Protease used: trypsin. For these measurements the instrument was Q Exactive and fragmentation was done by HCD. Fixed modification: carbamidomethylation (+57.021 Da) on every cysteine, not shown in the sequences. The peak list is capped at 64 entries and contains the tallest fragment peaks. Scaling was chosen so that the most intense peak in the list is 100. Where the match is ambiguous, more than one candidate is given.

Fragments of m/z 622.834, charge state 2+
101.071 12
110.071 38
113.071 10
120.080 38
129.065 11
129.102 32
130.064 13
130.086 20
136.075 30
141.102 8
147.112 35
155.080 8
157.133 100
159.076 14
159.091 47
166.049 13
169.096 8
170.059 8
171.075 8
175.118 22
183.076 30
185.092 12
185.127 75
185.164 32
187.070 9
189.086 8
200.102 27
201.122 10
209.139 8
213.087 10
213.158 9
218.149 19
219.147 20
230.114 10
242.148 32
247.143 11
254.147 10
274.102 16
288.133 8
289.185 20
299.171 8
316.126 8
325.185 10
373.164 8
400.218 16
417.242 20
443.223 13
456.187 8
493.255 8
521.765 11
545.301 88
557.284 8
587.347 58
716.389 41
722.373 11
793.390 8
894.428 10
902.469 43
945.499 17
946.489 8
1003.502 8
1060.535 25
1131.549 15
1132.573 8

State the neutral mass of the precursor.
Multiplying (m/z − 1.00728) by 2 gives a neutral mass of 1243.653 Da.

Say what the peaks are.
147.11 y1 +K
218.15 y2 +A
289.19 y3 +A
417.24 y4 +Q
587.35 y6 +GI
716.39 y7 +E
902.47 y8 +W
1060.54 y10 +GT
185.13 b2 +IA
242.15 b3 +G
129.10 y1-H2O
130.09 y1-NH3
201.12 y2-NH3
400.22 y4-NH3
443.22 y8-NH3^2+
493.26 y9-H2O^2+
521.77 y10-H2O^2+
557.28 y11-H2O^2+
325.19 b4-H2O
157.13 a2
129.07 AG internal
159.08 GT internal
187.07 EG internal
200.10 QA internal
230.11 AGT internal
288.13 TW internal
299.17 GIQ internal
316.13 WE internal
101.07 imm(Q)
159.09 imm(W)

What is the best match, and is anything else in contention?
IAGTWEGIQAAK
Confidence: 99%

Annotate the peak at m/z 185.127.
Peak m/z 185.127 -> b2: the first 2 residues (IA), charge 1+.

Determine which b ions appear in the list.
b2 and b3.

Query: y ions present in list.
y1, y2, y3, y4, y6, y7, y8 and y10.

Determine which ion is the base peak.
The peak at m/z 157.133 is assigned to a2, which represents the first 2 residues (IA), charge 1+, minus CO.